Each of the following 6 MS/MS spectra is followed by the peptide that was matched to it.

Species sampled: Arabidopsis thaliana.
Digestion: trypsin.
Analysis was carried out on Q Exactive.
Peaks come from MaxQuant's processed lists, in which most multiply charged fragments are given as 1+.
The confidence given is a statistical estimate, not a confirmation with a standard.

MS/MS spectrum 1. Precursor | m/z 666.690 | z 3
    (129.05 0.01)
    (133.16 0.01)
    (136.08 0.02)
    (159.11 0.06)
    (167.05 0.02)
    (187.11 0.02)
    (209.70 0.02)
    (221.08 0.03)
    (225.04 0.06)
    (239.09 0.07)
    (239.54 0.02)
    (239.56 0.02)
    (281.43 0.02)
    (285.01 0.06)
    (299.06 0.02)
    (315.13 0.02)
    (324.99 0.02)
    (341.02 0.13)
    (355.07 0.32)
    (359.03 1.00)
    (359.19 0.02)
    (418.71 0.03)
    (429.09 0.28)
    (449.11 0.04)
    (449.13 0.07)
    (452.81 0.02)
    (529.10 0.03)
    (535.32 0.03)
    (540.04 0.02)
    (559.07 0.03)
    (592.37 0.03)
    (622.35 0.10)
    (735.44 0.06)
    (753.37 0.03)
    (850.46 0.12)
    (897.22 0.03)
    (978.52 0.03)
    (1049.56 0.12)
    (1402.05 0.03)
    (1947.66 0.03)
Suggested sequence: SVYQSASLIAQDISFQLK - probable, 90%
Chemical formula: C90H144N22O29
Protein: Small ribosomal subunit protein uS3m (RPS3, Q95749)
Ions assigned: imm. Y (136.08), a2 (159.11), b2 (187.11), y4 (535.32), y5 (622.35), y6 (735.44), y7 (850.46), y8 (978.52), y9 (1049.56)

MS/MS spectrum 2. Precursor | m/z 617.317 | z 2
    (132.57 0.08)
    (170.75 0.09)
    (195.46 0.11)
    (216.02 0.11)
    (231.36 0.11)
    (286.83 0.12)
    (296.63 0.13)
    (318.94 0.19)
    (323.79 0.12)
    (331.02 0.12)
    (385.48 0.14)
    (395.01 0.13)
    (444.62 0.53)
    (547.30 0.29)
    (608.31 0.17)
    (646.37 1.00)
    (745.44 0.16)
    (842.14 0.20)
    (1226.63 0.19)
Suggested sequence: TGSGDAVVAGIMR - probable, 90%
Chemical formula: C50H88N16O18S
Ions assigned: y5 (547.30), p-H2O++ (608.31), y6 (646.37), y7 (745.44)

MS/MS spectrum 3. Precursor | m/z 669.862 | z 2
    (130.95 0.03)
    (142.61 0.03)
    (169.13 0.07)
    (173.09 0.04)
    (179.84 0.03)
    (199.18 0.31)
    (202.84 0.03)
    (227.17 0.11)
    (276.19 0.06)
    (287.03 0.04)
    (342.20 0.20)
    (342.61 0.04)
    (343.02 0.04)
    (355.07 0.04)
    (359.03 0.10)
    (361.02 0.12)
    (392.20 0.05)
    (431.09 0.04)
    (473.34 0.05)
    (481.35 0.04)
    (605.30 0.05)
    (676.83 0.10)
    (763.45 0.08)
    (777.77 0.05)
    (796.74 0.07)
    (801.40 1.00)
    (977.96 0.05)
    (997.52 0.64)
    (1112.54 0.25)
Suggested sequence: LLDPVPLDEEAK - probable, 90%
Chemical formula: C60H99N13O21
Ions assigned: a2 (199.18), b2 (227.17), b3 (342.20), y7-H2O++ (392.20), y7 (801.40), y9 (997.52), y10 (1112.54)

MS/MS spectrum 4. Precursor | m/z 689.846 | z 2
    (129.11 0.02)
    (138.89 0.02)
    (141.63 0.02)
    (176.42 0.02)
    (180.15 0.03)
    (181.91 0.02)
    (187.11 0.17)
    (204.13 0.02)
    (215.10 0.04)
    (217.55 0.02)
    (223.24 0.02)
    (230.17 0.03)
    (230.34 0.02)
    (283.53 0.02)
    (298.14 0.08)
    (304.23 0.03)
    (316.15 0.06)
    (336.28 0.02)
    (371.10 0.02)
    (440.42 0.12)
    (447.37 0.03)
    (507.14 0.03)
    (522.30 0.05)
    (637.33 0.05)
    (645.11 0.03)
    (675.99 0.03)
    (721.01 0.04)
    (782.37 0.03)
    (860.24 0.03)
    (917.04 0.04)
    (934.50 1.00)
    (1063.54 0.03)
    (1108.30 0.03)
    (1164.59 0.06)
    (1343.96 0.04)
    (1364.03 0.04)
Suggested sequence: DVTEPTVDSFLR - probable, 90%
Chemical formula: C60H95N15O22
Ions assigned: a2 (187.11), b2 (215.10), b3-H2O (298.14), b3 (316.15), y4 (522.30), y5 (637.33), y8 (934.50), y9 (1063.54), y10 (1164.59)

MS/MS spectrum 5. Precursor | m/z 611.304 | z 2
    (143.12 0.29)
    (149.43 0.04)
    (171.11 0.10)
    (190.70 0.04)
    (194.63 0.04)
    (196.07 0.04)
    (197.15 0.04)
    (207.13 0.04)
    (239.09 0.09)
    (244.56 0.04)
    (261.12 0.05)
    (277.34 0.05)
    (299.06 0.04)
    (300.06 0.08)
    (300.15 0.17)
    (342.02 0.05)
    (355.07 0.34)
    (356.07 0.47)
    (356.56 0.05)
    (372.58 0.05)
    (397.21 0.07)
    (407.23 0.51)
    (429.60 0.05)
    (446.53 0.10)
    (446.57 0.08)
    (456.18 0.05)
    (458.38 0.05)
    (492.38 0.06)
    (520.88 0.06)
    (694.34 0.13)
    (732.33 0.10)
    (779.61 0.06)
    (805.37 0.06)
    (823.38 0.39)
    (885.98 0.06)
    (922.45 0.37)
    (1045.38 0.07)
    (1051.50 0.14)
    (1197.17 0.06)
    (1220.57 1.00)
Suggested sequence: GLEVEDTAPYK - secure, 99%
Chemical formula: C54H84N12O20
Ions assigned: a2 (143.12), b2 (171.11), b3 (300.15), y3 (407.23), y6 (694.34), y7-H2O (805.37), y7 (823.38), y8 (922.45), y9 (1051.50)

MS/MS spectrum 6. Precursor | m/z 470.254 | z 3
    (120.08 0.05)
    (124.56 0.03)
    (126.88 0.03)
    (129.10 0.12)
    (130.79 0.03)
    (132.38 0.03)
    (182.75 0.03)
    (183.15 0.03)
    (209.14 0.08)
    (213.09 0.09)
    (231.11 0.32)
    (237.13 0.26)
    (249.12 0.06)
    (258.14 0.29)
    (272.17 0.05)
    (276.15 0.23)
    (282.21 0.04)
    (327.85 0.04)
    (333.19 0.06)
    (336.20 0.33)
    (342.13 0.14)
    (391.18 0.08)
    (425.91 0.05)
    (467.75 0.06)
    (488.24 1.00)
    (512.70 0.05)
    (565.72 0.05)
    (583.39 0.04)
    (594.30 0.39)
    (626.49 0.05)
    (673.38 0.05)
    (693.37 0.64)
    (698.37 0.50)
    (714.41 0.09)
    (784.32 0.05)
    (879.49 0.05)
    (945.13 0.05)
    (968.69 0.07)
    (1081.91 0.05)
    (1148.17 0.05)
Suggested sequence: EFVVHVPLPDEK - probable, 90%
Chemical formula: C66H101N15O19
Ions assigned: imm. F (120.08), y1-H2O (129.10), int VH-CO (209.14), int PD (213.09), int VH (237.13), a2 (249.12), y2-H2O (258.14), y2 (276.15), int VVH (336.20), int PDE (342.13), y3 (391.18), y8++ (467.75), y4 (488.24), b5-H2O (594.30), b6-H2O (693.37), y6 (698.37)